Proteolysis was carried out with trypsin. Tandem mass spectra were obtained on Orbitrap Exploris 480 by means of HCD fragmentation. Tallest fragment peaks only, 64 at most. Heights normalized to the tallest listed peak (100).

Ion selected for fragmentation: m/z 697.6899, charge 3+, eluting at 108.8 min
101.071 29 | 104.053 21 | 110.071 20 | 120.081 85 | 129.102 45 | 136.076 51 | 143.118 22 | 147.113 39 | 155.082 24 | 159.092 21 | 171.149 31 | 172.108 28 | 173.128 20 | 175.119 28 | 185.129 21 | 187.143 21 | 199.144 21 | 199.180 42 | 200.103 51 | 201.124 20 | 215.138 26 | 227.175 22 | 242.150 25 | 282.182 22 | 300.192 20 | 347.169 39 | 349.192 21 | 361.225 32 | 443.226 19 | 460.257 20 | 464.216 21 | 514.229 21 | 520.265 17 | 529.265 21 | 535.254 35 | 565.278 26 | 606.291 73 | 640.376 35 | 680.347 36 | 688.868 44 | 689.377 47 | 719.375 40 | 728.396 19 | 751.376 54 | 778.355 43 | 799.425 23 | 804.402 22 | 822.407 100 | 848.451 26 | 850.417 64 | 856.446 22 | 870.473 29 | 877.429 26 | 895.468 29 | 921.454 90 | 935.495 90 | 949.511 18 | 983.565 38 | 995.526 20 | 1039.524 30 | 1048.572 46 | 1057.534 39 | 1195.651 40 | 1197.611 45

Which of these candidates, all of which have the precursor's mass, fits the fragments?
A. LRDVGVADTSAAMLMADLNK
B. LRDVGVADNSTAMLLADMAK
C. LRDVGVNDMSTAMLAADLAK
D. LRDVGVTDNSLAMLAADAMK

LRDVGVTDNSLAMLAADAMK (D). b and y ions matched: 3 for A, 6 for B, 3 for C and 12 for D.

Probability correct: 0.99
Marked peaks: {"y9": 921.454, "y6": 606.291, "y8": 850.417, "y1-18": 129.102, "y7": 719.375, "b10": 1057.534, "y1": 147.113, "b6": 640.376, "y5": 535.254, "b10-18": 1039.524, "b8": 856.446, "b10(2+)": 529.265, "y3": 349.192, "M immonium": 104.053, "y4": 464.216, "b10-18(2+)": 520.265}
Likely also present: QAFLLASVENFR, charge 2, m/z 697.87; its peaks: y1 175.119, b2 200.103, b3 347.169, b4 460.257, y6 751.376, y7 822.407, y8 935.495, y9 1048.572, y10 1195.651